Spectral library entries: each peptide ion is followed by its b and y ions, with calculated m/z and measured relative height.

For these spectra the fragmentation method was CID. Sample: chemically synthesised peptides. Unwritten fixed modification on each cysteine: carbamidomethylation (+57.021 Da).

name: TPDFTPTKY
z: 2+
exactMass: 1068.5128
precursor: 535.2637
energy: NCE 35
data:
  182.081: 295  # y1
  199.108: 166  # b2
  310.176: 179  # y2
  314.135: 179  # b3
  411.224: 38  # y3
  436.213: 128  # y7^2
  444.727: 230  # b8^2
  461.203: 243  # b4
  484.740: 999  # y8^2
  508.277: 935  # y4
  562.251: 320  # b5
  609.324: 525  # y5
  659.304: 51  # b6
  756.393: 256  # y6
  760.351: 474  # b7
  871.420: 474  # y7
  888.446: 448  # b8
  968.472: 64  # y8

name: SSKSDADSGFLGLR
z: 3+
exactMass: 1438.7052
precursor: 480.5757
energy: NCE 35
data:
  175.071: 30  # b2
  229.658: 60  # y4^2
  288.203: 70  # y2
  303.166: 120  # b3
  331.703: 50  # y6^2
  345.224: 979  # y3
  346.148: 220  # b7^2
  375.219: 140  # y7^2
  389.664: 130  # b8^2
  390.198: 40  # b4
  418.175: 110  # b9^2
  432.732: 80  # y8^2
  458.309: 629  # y4
  491.709: 200  # b10^2
  505.225: 50  # b5
  525.764: 70  # y10^2
  548.251: 999  # b11^2
  569.280: 70  # y11^2
  576.262: 60  # b6
  576.762: 120  # b12^2
  605.377: 150  # y5
  633.328: 80  # y12^2
  662.398: 100  # y6
  691.289: 70  # b7
  749.430: 30  # y7
  778.321: 30  # b8
  835.343: 80  # b9
  864.457: 10  # y8
  982.411: 40  # b10

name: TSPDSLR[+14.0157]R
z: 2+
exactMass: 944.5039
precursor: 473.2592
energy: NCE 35
data:
  175.119: 150  # y1
  189.087: 70  # b2
  273.180: 999  # y4^2
  286.140: 40  # b3
  330.693: 30  # y5^2
  345.236: 10  # y2
  379.219: 859  # y6^2
  386.203: 10  # b7^2
  401.167: 30  # b4
  422.735: 140  # y7^2
  458.320: 290  # y3
  545.352: 80  # y4
  601.283: 20  # b6
  660.379: 50  # y5
  757.432: 40  # y6
  771.400: 160  # b7